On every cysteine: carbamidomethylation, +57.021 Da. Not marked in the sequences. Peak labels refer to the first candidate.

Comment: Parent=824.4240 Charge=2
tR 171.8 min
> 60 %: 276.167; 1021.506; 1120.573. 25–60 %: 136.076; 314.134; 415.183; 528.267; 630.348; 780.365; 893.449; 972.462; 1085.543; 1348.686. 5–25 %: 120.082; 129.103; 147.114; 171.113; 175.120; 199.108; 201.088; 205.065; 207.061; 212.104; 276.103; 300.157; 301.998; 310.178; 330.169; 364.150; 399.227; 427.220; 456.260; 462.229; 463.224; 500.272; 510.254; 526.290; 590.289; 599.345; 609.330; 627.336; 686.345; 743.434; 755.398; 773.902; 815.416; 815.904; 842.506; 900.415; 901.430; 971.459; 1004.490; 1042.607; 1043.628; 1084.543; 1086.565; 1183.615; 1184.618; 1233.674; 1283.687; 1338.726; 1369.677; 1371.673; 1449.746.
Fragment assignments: 175.120 -> y_1 +R | 276.167 -> y_2 +T | 462.229 -> y_4 +AD | 590.289 -> y_5 +Q | 780.365 -> y_6 +W[+3.9949] | 893.449 -> y_7 +L | 1021.506 -> y_8 +Q | 1120.573 -> y_9 +V | 1233.674 -> y_10 +L | 1348.686 -> y_11 +D | 1449.746 -> y_12 +T | 773.902 -> y_13++ +P | 199.108 -> b_2 +TP | 300.157 -> b_3 +T | 415.183 -> b_4 +D | 528.267 -> b_5 +L | 627.336 -> b_6 +V | 755.398 -> b_7 +Q | 1004.490 -> y_8-NH3 | 510.254 -> b_5-H2O | 609.330 -> b_6-H2O | 171.113 -> a_2 | 500.272 -> a_5 | 599.345 -> a_6 | 815.416 -> p-H2O++ | 815.904 -> p-NH3++ | 314.134 -> internal PTD | 330.169 -> internal TDL | 427.220 -> internal PTDL | 526.290 -> internal PTDLV
Candidate sequences:
1. TPTDLVQLW[+3.9949]QADTR | 0.90
Molecular formula: C71H114N20O25 | Precursor error: +4.3 ppm | Matched intensity: 61% | Bond coverage: 12 of 13 | Protein match: Ankyrin repeat domain-containing protein 2 (ANKRD2, Q9GZV1) | Protein positions: 315-328 | Neutral mass: 1646.833 Da | Residues the ladder does not order: A11-D12

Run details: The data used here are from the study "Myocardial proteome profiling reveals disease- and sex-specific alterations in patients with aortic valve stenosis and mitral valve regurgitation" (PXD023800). Source species: Homo sapiens. Left ventricular myocardial biopsies from patients with aortic valve stenosis, mitral valve regurgitation and healthy donor hearts were profiled by label-free proteomics to find disease- and sex-specific protein changes. Individual samples were measured on an Orbitrap Fusion, and a pooled reference peptide mix from all groups was measured on a Q Exactive HF-X. The sample: run type: pooled QC; method: Q Exactive HF-X, label-free data-dependent acquisition, unfractionated. Digestion of the proteins employed trypsin. Fragmented using HCD.